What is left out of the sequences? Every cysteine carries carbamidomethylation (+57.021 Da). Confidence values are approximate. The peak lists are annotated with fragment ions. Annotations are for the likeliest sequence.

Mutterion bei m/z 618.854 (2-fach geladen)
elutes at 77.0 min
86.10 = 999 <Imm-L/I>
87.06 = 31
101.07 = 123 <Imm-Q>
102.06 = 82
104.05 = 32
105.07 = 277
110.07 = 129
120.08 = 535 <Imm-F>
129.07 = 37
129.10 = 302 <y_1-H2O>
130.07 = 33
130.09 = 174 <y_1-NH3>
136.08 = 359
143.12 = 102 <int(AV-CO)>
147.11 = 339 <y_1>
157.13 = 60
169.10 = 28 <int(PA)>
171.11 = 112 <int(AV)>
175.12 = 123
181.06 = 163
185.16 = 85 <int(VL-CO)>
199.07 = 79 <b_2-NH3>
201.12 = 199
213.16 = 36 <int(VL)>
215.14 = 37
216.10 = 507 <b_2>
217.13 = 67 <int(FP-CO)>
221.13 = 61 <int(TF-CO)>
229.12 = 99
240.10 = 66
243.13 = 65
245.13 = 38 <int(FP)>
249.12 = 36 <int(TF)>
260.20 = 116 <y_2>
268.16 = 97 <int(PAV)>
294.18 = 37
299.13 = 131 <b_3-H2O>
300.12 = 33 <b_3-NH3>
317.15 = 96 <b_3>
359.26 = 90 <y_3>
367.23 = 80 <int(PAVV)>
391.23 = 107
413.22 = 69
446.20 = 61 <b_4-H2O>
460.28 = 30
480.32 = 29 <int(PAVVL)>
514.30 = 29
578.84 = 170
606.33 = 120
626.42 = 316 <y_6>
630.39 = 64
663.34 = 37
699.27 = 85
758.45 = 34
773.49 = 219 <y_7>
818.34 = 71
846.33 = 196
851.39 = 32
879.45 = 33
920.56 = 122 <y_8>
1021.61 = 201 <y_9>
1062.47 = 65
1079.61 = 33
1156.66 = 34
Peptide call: SQTFFPAVVLK (99%)
Mods: none
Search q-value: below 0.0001
Organism: Nasonia vitripennis
Measured neutral mass: 1235.693 Da

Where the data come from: Derived from Nasonia vitripennis. Proteins were cut into peptides with trypsin. The instrument was Q Exactive HF.